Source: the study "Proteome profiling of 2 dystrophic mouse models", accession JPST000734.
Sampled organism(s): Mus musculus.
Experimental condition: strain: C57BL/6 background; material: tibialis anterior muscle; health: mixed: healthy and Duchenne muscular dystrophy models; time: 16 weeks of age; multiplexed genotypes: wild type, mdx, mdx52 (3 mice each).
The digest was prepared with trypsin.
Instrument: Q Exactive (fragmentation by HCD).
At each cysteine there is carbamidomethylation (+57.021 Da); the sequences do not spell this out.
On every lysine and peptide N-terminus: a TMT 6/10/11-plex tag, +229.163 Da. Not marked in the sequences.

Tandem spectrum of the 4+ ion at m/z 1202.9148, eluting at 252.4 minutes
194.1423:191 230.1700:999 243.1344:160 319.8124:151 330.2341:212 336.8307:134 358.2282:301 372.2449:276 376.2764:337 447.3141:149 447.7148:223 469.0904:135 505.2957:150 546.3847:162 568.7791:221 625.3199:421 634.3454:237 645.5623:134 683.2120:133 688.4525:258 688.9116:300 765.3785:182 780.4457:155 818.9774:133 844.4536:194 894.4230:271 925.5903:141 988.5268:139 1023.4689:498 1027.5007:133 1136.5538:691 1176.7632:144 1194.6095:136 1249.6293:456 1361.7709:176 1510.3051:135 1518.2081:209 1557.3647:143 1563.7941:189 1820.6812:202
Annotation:
y1 +K 376.2764
y2 +A 447.3141
y3 +V 546.3847
y5 +AA 688.4525
y9^2 688.9116
y20^2 1361.7709
b1 +Q 358.2282
b2 +F 505.2957
b3 +E 634.3454
b4 +M 765.3785
b5 +E 894.4230
b6 +E 1023.4689
b7 +L 1136.5538
b8 +I 1249.6293
a1 330.2341
int EL 243.1344
cleaved tag 230.1700
Hits:
* QFEMEELILELAAQVLEDKGVGFGLVDSEKDAAVAK (prob. 0.90)
Intensity explained: 58% | Backbone bonds with an ion: 14 of 35